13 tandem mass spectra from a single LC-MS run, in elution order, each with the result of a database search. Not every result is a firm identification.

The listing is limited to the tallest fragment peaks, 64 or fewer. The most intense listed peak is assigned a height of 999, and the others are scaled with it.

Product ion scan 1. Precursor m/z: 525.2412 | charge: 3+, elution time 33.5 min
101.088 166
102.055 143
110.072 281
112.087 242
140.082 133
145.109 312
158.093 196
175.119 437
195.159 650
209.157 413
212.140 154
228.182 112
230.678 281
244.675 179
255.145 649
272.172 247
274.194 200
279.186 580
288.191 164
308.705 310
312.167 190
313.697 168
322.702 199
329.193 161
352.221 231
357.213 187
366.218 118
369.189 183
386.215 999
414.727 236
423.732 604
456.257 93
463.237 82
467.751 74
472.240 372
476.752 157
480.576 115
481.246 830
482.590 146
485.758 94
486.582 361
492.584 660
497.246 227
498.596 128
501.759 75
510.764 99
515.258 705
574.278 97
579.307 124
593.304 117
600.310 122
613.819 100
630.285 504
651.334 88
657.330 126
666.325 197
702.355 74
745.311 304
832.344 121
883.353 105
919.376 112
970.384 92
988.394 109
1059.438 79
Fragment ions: y1+ +R (175.12) | y2+ +P (272.17) | y3+ +G (329.19) | y4+ +G (386.22) | y5+ +E (515.26) | y6+ +D (630.29) | y7+ +D (745.31) | y8+ +S (832.34) | y9+ +S (919.38) | b1++ +(+144.10)-K(+144.10) (209.16) | b2++ +A (244.68) | y1-NH3+ (158.09) | y2-NH3+ (255.15) | y3-NH3+ (312.17) | y4-NH3+ (369.19) | y5-H2O+ (497.25) | y10-H3PO4+ (988.39) | y11-H3PO4+ (1059.44) | b3-H3PO4++ (279.19) | b4-H3PO4++ (322.70) | b5-H3PO4++ (366.22) | b6-H3PO4++ (423.73) | b7-H3PO4++ (481.25) | b9-H3PO4++ (574.28) | precursor-H3PO4+++ (492.58) | imm E (102.06) | imm R-NH3 (112.09) | cleaved tag (145.11)
Ranking:
1. (+144.10)-K(+144.10)AS(+79.97)SSDDEGGPR, 90%
2. (+144.10)-K(+144.10)ASS(+79.97)SDDEGGPR, 5%
Positional isomers that this scan does not fully resolve.
Chemical formula: C54[13C]6H101N18[15N]2O27P
Mass error: -0.4 ppm
Protein: A-kinase anchor protein 12 (Akap12, Q9WTQ5)
Position in protein: 680-691
Species: Mus musculus
Observed mass: 1572.702 Da
Residues the ladder does not order: none

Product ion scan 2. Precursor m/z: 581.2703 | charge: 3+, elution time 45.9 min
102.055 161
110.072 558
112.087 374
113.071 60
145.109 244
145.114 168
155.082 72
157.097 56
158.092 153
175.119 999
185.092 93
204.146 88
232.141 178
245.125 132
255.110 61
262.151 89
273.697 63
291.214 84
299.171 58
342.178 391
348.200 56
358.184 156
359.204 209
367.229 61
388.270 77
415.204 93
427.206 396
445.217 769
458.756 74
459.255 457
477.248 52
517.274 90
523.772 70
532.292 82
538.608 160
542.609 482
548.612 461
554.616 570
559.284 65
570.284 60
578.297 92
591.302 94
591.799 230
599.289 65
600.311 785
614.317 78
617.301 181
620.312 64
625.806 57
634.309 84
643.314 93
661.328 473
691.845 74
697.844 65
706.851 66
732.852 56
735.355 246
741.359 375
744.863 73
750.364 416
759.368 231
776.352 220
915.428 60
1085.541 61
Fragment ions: y1+ +R (175.12) | y2+ +S (262.15) | y3+ +P (359.20) | y5+ +GT (517.27) | y7+ +GS (661.33) | y8+ +D (776.35) | y12++ (600.31) | b1+ +(+144.10)-S (232.14) | y1-NH3+ (158.09) | y2-NH3+ (245.13) | y3-NH3+ (342.18) | y7-H2O+ (643.31) | y9-NH3+ (915.43) | y11-NH3+ (1085.54) | y12-H2O++ (591.30) | y12-NH3++ (591.80) | y15-H3PO4++ (706.85) | b3-H3PO4+ (358.18) | b4-H3PO4+ (445.22) | b6-H3PO4+ (599.29) | b14-H3PO4++ (691.85) | b15-H3PO4++ (735.36) | a1+ (204.15) | precursor-H3PO4+++ (548.61) | internal-PG (155.08) | internal-SP-CO (157.10) | internal-SP (185.09) | imm R-NH3 (112.09) | cleaved tag (145.11)
Ranking:
1. (+144.10)-SGS(+79.97)SPGLRDGSGTPSR, 50%
2. (+144.10)-SGSS(+79.97)PGLRDGSGTPSR, 45%
Positional isomers that this scan does not fully resolve.
Protein: Serine/arginine repetitive matrix protein 2 (Srrm2, Q8BTI8)
Position in protein: 1397-1412
Species: Mus musculus
Observed mass: 1740.789 Da

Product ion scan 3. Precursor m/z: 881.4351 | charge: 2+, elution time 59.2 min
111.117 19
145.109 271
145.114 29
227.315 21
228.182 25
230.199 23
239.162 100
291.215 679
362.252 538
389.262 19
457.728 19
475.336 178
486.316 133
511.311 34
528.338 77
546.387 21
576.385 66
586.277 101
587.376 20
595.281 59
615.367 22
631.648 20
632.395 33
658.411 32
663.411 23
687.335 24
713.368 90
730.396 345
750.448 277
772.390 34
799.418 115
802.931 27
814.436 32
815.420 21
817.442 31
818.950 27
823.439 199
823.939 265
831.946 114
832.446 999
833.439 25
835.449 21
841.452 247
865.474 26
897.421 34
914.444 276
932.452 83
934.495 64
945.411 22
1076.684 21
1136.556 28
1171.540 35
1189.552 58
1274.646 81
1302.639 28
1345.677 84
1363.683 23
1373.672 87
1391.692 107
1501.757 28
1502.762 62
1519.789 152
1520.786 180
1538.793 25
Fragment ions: y1+ +K(+144.10) (291.22) | y2+ +A (362.25) | y3+ +L (475.34) | y4+ +T (576.39) | y5+ +S (663.41) | y6+ +S (750.45) | y7+ +D (865.47) | b3+ +(+144.10)-LNR (528.34) | b4+ +S (615.37) | b5+ +D (730.40) | y8-H3PO4+ (934.50) | y10-H3PO4+ (1136.56) | b3-NH3+ (511.31) | b5-NH3+ (713.37) | b6-H3PO4+ (799.42) | b7-H3PO4+ (914.44) | b7-H3PO4++ (457.73) | b10-H3PO4+ (1189.55) | b10-H3PO4++ (595.28) | b11-H3PO4+ (1302.64) | b12-H3PO4+ (1373.67) | a1+ (230.20) | a4+ (587.38) | precursor-H3PO4++ (832.45) | cleaved tag (145.11)
Ranking:
1. (+144.10)-LNRSDS(+79.97)DSSTLAK(+144.10), 99%
Chemical formula: C63[13C]6H121N20[15N]2O29P
Mass error: +0.4 ppm
Protein: Protein WWC2 (Wwc2, Q6NXJ0)
Position in protein: 1012-1024
Species: Mus musculus
Observed mass: 1760.856 Da
Residues the ladder does not order: L1-R3

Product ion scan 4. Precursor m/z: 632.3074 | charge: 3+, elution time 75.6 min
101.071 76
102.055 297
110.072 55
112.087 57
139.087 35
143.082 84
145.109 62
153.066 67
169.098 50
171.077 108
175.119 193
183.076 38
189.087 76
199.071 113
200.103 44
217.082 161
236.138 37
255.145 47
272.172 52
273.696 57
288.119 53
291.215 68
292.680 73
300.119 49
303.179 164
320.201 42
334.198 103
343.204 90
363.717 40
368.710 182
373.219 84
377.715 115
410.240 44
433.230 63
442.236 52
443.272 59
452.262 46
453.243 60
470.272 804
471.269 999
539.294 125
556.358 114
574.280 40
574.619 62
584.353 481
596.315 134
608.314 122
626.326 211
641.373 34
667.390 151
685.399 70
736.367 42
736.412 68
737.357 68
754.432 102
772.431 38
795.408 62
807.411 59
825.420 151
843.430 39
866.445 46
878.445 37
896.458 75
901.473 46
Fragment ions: y1+ +R (175.12) | y3+ +PT (373.22) | y4+ +P (470.27) | b2+ +(+144.10)-GT (303.18) | b4+ +PA (471.27) | b5+ +L (584.35) | b6+ +T (685.40) | b7+ +S (772.43) | b8+ +E (901.47) | y4-H2O+ (452.26) | y4-NH3+ (453.24) | y5-H3PO4+ (539.29) | y6-H3PO4+ (626.33) | y8-H3PO4+ (825.42) | y9-H3PO4+ (896.46) | b6-H2O+ (667.39) | a4+ (443.27) | a5+ (556.36) | internal-AA (143.08) | internal-PA (169.10) | internal-TS-H2O (171.08) | internal-TS (189.09) | internal-SE-H2O (199.07) | internal-AQ (200.10) | internal-SE (217.08) | internal-SEA (288.12) | imm Q (101.07) | imm E (102.06) | imm R-NH3 (112.09) | cleaved tag (145.11)
Ranking:
1. (+144.10)-GTPALTSEAAQSS(+79.97)PPTR, 95%
Chemical formula: C73[13C]3H128N22[15N]O31P
Mass error: +2.6 ppm
Protein: Ras-associating and dilute domain-containing protein (Radil, Q69Z89)
Position in protein: 223-239
Species: Mus musculus
Observed mass: 1893.900 Da
Residues the ladder does not order: G1-T2, P3-A4, A9-S13, P15-T16

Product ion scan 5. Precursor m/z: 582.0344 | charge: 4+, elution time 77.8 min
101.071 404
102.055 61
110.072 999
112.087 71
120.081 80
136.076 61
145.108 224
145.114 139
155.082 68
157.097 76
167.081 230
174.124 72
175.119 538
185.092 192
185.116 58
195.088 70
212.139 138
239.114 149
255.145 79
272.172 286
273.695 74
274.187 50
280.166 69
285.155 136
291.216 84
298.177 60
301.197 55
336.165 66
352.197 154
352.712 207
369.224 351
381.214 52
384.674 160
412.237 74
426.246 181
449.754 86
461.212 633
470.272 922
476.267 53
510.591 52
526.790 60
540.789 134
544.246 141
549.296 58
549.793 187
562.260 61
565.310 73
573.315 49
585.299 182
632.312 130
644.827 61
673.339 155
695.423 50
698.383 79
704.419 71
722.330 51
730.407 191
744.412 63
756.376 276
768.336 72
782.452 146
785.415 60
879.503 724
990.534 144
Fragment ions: y1+ +R (175.12) | y2+ +P (272.17) | y3+ +P (369.22) | y3++ (185.12) | y4+ +T (470.27) | y5+ +D (585.30) | y6+ +I (698.38) | y7+ +S (785.42) | y10++ +LGP (526.79) | y14++ (730.41) | b4+ (461.21) | b5+ +T (562.26) | b13++ (722.33) | y2-NH3+ (255.15) | y3-NH3+ (352.20) | b5-H2O+ (544.25) | b7-H3PO4+ (768.34) | b7-H3PO4++ (384.67) | b12-H3PO4++ (644.83) | b13-H3PO4++ (673.34) | internal-GP (155.08) | internal-PS-CO (157.10) | internal-PS-H2O (167.08) | internal-PS (185.09) | internal-TH (239.11) | internal-PSI-H2O (280.17) | internal-PSI (298.18) | imm H (110.07) | imm R-NH3 (112.09) | cleaved tag (145.11)
Ranking:
1. (+144.10)-SGGDTHS(+79.97)PPRGLGPSIDTPPR, 98%
Chemical formula: C92[13C]3H154N30[15N]O35P
Mass error: +2.3 ppm
Protein: SLIT-ROBO Rho GTPase-activating protein 3 (Srgap3, Q812A2)
Position in protein: 868-888
Species: Mus musculus
Observed mass: 2324.108 Da
Residues the ladder does not order: S1-D4, H6-S7, P8-G11, L12-G13

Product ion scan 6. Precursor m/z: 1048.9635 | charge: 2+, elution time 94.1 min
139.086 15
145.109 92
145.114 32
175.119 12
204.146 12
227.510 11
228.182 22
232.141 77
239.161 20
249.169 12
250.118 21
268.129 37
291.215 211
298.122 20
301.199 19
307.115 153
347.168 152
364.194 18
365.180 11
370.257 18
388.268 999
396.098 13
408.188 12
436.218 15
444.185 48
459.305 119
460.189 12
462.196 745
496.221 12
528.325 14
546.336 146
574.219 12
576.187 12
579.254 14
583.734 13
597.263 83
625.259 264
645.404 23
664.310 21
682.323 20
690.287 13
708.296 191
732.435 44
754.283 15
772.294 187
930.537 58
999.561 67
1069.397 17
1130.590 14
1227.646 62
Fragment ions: y1+ +K(+144.10) (291.22) | y2+ +P (388.27) | y3+ +A (459.31) | y4+ +S (546.34) | y5+ +V (645.40) | y6+ +S (732.44) | y8+ +PT (930.54) | b1+ +(+144.10)-S (232.14) | b2+ +D (347.17) | b3+ +D (462.20) | b4+ +Y (625.26) | b5+ +M(+15.99) (772.29) | y2-H2O+ (370.26) | y4-H2O+ (528.33) | y9-H3PO4+ (999.56) | y10-H3PO4+ (1130.59) | y11-H3PO4+ (1227.65) | b3-H2O+ (444.19) | b5-CH4SO+ (708.30) | b5-H2O+ (754.28) | a1+ (204.15) | a4+ (597.26) | internal-PMS(+79.97) (396.10) | cleaved tag (145.11)
Ranking:
1. (+144.10)-SDDYM(+15.99)PMS(+79.97)PTSVSAPK(+144.10), 99%
Chemical formula: C80[13C]6H138N19[15N]2O33PS2
Mass error: +1.8 ppm
Protein: Insulin receptor substrate 2 (Irs2, P81122)
Position in protein: 668-683
Species: Mus musculus
Observed mass: 2095.912 Da
Residues the ladder does not order: P6-S8, P9-T10

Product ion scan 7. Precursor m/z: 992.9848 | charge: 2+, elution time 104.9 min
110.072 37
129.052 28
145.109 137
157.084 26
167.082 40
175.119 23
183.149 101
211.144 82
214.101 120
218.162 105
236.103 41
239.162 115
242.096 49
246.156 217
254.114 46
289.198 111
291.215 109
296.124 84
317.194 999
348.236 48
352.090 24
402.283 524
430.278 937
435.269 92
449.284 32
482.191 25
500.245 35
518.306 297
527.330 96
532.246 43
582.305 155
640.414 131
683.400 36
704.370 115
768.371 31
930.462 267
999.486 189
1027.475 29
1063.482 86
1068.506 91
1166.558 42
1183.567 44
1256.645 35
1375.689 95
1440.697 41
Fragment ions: y1+ +K(+144.10) (291.22) | y2+ +G (348.24) | y3+ +S (435.27) | y4+ +M(+15.99) (582.31) | y6+ +AD (768.37) | b1+ +(+144.10)-T (246.16) | b2+ +A (317.19) | b3+ +I (430.28) | b4+ +P (527.33) | b5+ +L (640.41) | y4-CH4SO+ (518.31) | y6-CH4SO+ (704.37) | y8-CH4SO+ (930.46) | y9-H3PO4+ (1063.48) | y9-H3PO4++ (532.25) | a1+ (218.16) | a2+ (289.20) | a3+ (402.28) | internal-IP-CO (183.15) | internal-IP (211.14) | internal-PSS(+79.97) (352.09) | cleaved tag (145.11)
Ranking:
1. (+144.10)-TAIPLPSS(+79.97)PEADM(+15.99)SGK(+144.10), 95%
Chemical formula: C76[13C]6H138N19[15N]2O31PS
Mass error: +4.2 ppm
Protein: NUAK family SNF1-like kinase 1 (Nuak1, Q641K5)
Position in protein: 439-454
Species: Mus musculus
Observed mass: 1983.955 Da
Residues the ladder does not order: P6-E10, A11-D12

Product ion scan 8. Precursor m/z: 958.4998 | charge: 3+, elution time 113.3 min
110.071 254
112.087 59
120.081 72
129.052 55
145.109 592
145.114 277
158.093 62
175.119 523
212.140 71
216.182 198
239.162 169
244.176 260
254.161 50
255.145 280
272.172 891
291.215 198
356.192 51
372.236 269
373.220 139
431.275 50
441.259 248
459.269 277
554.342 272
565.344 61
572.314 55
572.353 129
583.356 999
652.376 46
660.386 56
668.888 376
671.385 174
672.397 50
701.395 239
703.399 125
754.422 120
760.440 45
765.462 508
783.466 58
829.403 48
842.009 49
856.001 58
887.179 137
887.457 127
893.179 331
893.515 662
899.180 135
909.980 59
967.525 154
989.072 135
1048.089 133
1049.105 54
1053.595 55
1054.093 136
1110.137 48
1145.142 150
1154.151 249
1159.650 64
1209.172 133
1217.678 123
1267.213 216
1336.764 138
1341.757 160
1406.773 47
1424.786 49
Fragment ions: y1+ +R (175.12) | y2+ +P (272.17) | y3+ +T (373.22) | y5+ +PL (583.36) | b1+ +(+144.10)-V (244.18) | b2+ +Q (372.24) | b3+ +S (459.27) | b4+ +L (572.35) | b5+ +E (701.40) | b7+ +GE (887.46) | b8+ +K(+144.10) (1159.65) | y1-NH3+ (158.09) | y2-H2O+ (254.16) | y2-NH3+ (255.15) | y3-NH3+ (356.19) | y5-H2O+ (565.34) | y6-H3PO4+ (652.38) | y7-H3PO4+ (765.46) | y9-H3PO4+ (967.53) | y11-H3PO4+ (1336.76) | y11-H3PO4++ (668.89) | b3-H2O+ (441.26) | b4-H2O+ (554.34) | b10-H3PO4+ (1341.76) | b10-H3PO4++ (671.39) | b12-H3PO4++ (856.00) | a1+ (216.18) | a3+ (431.28) | internal-PK(+144.10)SD (572.31) | imm R-NH3 (112.09) | cleaved tag (145.11)
Ranking:
1. (+144.10)-VQSLEGEK(+144.10)LS(+79.97)PK(+144.10)SDIS(+79.97)PLTPR, 99%
Chemical formula: C111[13C]9H207N30[15N]3O43P2
Mass error: +2.2 ppm
Protein: Microtubule-associated protein 1B (Map1b, P14873)
Position in protein: 1766-1786
Species: Mus musculus
Observed mass: 2872.478 Da
Residues the ladder does not order: G6-E7, L9-S16, P17-L18

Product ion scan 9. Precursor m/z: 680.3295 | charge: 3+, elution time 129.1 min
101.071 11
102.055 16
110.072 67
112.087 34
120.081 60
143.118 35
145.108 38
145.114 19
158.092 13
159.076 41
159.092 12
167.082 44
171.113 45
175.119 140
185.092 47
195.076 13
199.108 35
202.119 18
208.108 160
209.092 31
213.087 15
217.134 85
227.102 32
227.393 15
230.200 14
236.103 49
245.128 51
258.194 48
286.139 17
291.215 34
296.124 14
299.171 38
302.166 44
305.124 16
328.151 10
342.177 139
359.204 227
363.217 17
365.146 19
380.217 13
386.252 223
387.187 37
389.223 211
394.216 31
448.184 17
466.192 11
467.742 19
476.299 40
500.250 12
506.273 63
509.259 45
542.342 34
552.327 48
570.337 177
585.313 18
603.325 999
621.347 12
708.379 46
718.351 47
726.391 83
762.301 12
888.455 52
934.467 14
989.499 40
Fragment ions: y1+ +R (175.12) | y3+ +PS (359.20) | y4+ +F (506.27) | y5+ +P (603.33) | y5++ (302.17) | y6+ +D (718.35) | y8+ +GL (888.46) | y9+ +T (989.50) | b1+ +(+144.10)-L (258.19) | b2+ +Q (386.25) | b4+ +PS (570.34) | y1-NH3+ (158.09) | y2-NH3+ (245.13) | y3-NH3+ (342.18) | y5-H2O+ (585.31) | b4-H2O+ (552.33) | b6-H3PO4+ (726.39) | a1+ (230.20) | a4+ (542.34) | internal-GL-CO (143.12) | internal-TG (159.08) | internal-PS-H2O (167.08) | internal-GL (171.11) | internal-PS (185.09) | internal-PE-CO (199.11) | internal-PE-H2O (209.09) | internal-DP (213.09) | internal-PE (227.10) | internal-GLD (286.14) | internal-PET (328.15) | internal-TGLD (387.19) | imm Q (101.07) | imm E (102.06) | imm R-NH3 (112.09) | imm F (120.08) | cleaved tag (145.11)
Ranking:
1. (+144.10)-LQPSSS(+79.97)PETGLDPFPSR, 75%
2. (+144.10)-LQPSS(+79.97)SPETGLDPFPSR, 10%
Positional isomers that this scan does not fully resolve.
Protein: Ataxin-2-like protein (Atxn2l, Q7TQH0)
Position in protein: 557-573
Species: Mus musculus
Observed mass: 2037.967 Da

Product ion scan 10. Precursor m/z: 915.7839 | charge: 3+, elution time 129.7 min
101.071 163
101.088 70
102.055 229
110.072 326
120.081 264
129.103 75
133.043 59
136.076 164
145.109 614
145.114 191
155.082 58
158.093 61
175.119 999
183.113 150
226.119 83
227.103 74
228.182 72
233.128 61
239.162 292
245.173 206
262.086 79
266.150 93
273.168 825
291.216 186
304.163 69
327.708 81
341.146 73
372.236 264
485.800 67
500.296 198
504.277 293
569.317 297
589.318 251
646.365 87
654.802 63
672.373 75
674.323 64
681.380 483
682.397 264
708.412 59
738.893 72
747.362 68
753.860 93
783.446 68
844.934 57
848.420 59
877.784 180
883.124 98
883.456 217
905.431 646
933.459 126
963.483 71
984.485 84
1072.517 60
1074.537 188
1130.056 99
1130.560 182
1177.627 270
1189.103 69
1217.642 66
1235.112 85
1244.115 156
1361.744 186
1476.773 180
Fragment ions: y1+ +R (175.12) | y2+ +E (304.16) | y4+ +SL (504.28) | y6+ +NE (747.36) | y8+ +GT (905.43) | y9+ +K(+144.10) (1177.63) | y9++ (589.32) | y11+ +AL (1361.74) | y11++ (681.38) | y12+ +D (1476.77) | y12++ (738.89) | b1+ +(+144.10)-Q (273.17) | b2+ +V (372.24) | b3+ +Q (500.30) | y1-NH3+ (158.09) | y11-H2O++ (672.37) | y18-H3PO4++ (1074.54) | b4-H3PO4+ (569.32) | b5-H3PO4+ (682.40) | b6-H3PO4+ (783.45) | b8-H3PO4+ (1072.52) | a1+ (245.17) | precursor-H3PO4+++ (883.12) | internal-TC(+57.02) (262.09) | imm Q (101.07) | imm E (102.06) | imm C(cam) (133.04) | cleaved tag (145.11) | precursor-H3PO4+++ isotope (883.46)
Ranking:
1. (+144.10)-QVQS(+79.97)LTC(+57.02)EVDALK(+144.10)GTNESLER, 85%
2. (+144.10)-QVQSLT(+79.97)C(+57.02)EVDALK(+144.10)GTNESLER, 10%
Positional isomers that this scan does not fully resolve.
Chemical formula: C105[13C]6H190N31[15N]2O43PS
Mass error: +0.1 ppm
Protein: Vimentin (Vim, P20152)
Position in protein: 322-342
Species: Mus musculus
Observed mass: 2744.330 Da
Residues the ladder does not order: S4-V9, A11-L12, G14-T15, N16-E17, S18-L19

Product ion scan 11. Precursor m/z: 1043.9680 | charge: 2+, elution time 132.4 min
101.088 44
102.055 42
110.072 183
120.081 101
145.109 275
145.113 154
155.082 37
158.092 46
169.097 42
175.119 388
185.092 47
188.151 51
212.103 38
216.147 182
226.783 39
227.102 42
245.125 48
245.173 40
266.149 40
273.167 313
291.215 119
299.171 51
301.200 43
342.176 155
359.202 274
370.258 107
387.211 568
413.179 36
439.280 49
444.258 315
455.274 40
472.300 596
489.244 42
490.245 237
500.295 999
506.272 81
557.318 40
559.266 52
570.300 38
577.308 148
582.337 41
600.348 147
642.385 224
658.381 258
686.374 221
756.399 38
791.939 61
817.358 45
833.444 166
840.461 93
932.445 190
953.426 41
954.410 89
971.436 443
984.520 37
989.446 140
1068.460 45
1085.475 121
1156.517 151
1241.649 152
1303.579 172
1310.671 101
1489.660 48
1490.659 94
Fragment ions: y1+ +R (175.12) | y3+ +PS (359.20) | y4+ +M (490.25) | b1+ +(+144.10)-Q (273.17) | b2+ +N (387.21) | b3+ +L (500.30) | b4+ +W (686.37) | b5+ +F (833.44) | y1-NH3+ (158.09) | y2-NH3+ (245.13) | y3-NH3+ (342.18) | y5-H3PO4+ (559.27) | y8-H3PO4+ (817.36) | y10-H3PO4+ (971.44) | y11-H3PO4+ (1085.48) | y12-H3PO4+ (1156.52) | y13-H3PO4+ (1303.58) | y14-H3PO4+ (1489.66) | a1+ (245.17) | a3+ (472.30) | a4+ (658.38) | internal-PG (155.08) | internal-PS (185.09) | internal-NP (212.10) | internal-PGGSN (413.18) | imm F (120.08) | cleaved tag (145.11)
Ranking:
1. (+144.10)-QNLWFANPGGSNS(+79.97)MPSR, 90%
2. (+144.10)-QNLWFANPGGS(+79.97)NSMPSR, 5%
Positional isomers that this scan does not fully resolve.
Chemical formula: C84[13C]3H132N26[15N]O29PS
Mass error: +0.0 ppm
Observed mass: 2085.921 Da
Residues the ladder does not order: A6-S13, P15-S16

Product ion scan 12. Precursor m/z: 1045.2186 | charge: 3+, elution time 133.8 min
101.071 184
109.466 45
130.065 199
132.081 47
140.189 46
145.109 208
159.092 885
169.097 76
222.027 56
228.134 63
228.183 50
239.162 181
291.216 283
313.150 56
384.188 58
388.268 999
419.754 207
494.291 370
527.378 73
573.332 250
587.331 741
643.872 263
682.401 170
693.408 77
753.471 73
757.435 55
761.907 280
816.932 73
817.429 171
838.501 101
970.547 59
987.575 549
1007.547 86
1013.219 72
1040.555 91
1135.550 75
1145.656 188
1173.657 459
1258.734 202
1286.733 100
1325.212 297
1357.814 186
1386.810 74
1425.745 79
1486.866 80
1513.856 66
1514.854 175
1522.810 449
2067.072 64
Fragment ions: y1+ +K(+144.10) (291.22) | y2+ +P (388.27) | b3+ +(+144.10)-LIR (527.38) | b5+ +PE (753.47) | b7+ +YA (987.58) | b7++ (494.29) | b8+ +W (1173.66) | b8++ (587.33) | b9+ +I (1286.73) | b9++ (643.87) | b10++ +V (693.41) | b11+ +Q (1513.86) | b11++ (757.44) | y6-H3PO4+ (682.40) | y7-H3PO4+ (838.50) | y7-H3PO4++ (419.75) | y9-H3PO4+ (1040.56) | y14-H3PO4+ (1425.75) | y15-H3PO4+ (1522.81) | y15-H3PO4++ (761.91) | b7-NH3+ (970.55) | a8+ (1145.66) | internal-PA (169.10) | internal-VQ (228.13) | internal-PASG (313.15) | internal-QPAS (384.19) | imm Q (101.07) | imm W (159.09) | cleaved tag (145.11)
Ranking:
1. (+144.10)-LIRPEYAWIVQPASGAVSDRPGAS(+79.97)PK(+144.10), 99%
Chemical formula: C133[13C]6H222N37[15N]2O41P
Mass error: -0.8 ppm
Protein: Nuclear pore complex protein Nup160 (Nup160, Q9Z0W3)
Position in protein: 1100-1125
Species: Mus musculus
Observed mass: 3132.634 Da
Residues the ladder does not order: L1-R3, P4-E5, Y6-A7, P12-S24

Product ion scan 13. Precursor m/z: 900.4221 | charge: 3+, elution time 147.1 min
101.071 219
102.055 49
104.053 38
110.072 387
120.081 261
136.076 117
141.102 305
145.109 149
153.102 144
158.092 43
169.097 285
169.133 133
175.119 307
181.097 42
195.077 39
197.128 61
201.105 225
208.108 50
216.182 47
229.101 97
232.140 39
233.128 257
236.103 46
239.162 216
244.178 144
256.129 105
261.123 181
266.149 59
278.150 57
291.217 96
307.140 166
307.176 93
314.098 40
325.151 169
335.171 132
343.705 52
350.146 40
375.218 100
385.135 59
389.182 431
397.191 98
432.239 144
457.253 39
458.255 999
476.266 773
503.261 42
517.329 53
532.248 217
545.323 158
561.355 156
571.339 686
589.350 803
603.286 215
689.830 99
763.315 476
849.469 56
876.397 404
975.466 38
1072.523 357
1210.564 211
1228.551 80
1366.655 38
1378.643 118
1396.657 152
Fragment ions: y1+ +R (175.12) | y5+ (532.25) | y6+ +A (603.29) | y7+ +C(+57.02) (763.32) | y8+ +I (876.40) | y9+ +V (975.47) | y10+ +P (1072.52) | y22++ (1228.55) | b1+ +(+144.10)-V (244.18) | b2+ +M (375.22) | b3+ +T (476.27) | b4+ +I (589.35) | b6+ +PY (849.47) | y1-NH3+ (158.09) | y14-H3PO4+ (1396.66) | b3-H2O+ (458.26) | b4-H2O+ (571.34) | a1+ (216.18) | a4+ (561.36) | internal-PA-CO (141.10) | internal-PA (169.10) | internal-PV-CO (169.13) | internal-PV (197.13) | internal-PM-CO (201.11) | internal-PM (229.10) | internal-PY-CO (233.13) | internal-PAS (256.13) | internal-PY (261.12) | internal-PYQ (389.18) | internal-PMPA (397.19) | imm Q (101.07) | imm M (104.05) | imm Y (136.08) | cleaved tag (145.11)
Ranking:
1. (+144.10)-VMTIPYQPMPASS(+79.97)PVIC(+57.02)AGGQDR, 85%
2. (+144.10)-VMTIPYQPMPAS(+79.97)SPVIC(+57.02)AGGQDR, 10%
Positional isomers that this scan does not fully resolve.
Chemical formula: C110[13C]3H184N30[15N]O37PS3
Mass error: +0.2 ppm
Protein: Poly(rC)-binding protein 1 (Pcbp1, P60335)
Position in protein: 178-200
Species: Mus musculus
Observed mass: 2698.244 Da
Residues the ladder does not order: P5-Y6, Q7-S13, G19-D22

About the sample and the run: Derived from Mus musculus. Urea/thiourea lysis, reduction/alkylation, trypsin digestion, 4-plex iTRAQ labelling, phosphopeptide enrichment into single, multi and non-phosphorylated pools, offline HILIC fractionation (10 fractions), DDA on Q Exactive Plus. Conditions of this sample: material: primary astrocytes; extract: singly phosphorylated peptides; fraction: 2. Protein cleavage by trypsin.